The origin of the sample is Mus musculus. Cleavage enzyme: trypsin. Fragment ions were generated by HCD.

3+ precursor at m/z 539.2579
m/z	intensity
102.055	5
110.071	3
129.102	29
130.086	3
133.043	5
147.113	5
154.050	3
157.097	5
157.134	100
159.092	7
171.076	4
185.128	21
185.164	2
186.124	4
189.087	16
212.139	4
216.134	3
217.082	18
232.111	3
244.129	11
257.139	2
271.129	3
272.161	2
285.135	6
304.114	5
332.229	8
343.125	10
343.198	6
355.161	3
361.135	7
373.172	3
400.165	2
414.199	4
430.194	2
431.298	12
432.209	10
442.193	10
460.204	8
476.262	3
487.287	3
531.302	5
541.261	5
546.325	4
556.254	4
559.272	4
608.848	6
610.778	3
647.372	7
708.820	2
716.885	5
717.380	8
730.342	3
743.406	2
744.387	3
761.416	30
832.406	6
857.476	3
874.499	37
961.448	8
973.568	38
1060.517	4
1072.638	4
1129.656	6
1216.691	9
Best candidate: GVAS[-18.0106]VC[+57.0215]VEDWNNRK (moderate, 70%)
Measured neutral mass: 1614.752 Da
Assigned peaks: imm. E (102.06) | a(2) (129.10) | y(1)-NH3 (130.09) | imm. C(cam) (133.04) | y(1) (147.11) | b(2) (157.10) | imm. W (159.09) | y(4) (531.30) | b(6) (556.25) | y(9)^2+ (610.78) | y(5) (717.38) | y(12)^2+ (730.34) | y(6) (832.41) | y(7) (961.45) | y(8) (1060.52)